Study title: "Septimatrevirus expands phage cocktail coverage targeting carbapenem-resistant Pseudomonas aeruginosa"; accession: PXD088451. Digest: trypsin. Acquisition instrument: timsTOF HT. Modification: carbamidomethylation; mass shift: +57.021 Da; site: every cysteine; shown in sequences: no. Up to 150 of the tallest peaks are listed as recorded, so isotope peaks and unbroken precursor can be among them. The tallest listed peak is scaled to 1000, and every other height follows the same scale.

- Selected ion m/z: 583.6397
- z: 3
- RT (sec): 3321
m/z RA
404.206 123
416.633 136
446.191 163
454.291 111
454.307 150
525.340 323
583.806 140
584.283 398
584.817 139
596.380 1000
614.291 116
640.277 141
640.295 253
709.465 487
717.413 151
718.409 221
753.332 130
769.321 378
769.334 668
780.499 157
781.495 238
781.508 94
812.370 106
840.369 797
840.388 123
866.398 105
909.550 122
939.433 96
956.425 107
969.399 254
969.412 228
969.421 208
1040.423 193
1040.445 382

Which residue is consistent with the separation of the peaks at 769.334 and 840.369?
A difference of 71.035 is observed; it matches alanine (A), residue mass 71.037.

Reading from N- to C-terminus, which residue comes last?
K = lysine.

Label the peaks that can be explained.
y6 = 596.380; b8 = 840.369; b7 = 769.334; y7 = 709.465; b10 = 1040.445; y5 = 525.340; b6 = 640.295; b9 = 969.412; y8 = 780.499; y4 = 454.307; y9 = 909.550; y8+i = 781.508

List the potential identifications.
LGHTCAEAEALAAPLPK
P(correct): 99%
Competing matches: none in contention

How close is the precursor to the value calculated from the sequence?
The theoretical value, m/z 583.6382, yields a relative error of +2.6 ppm.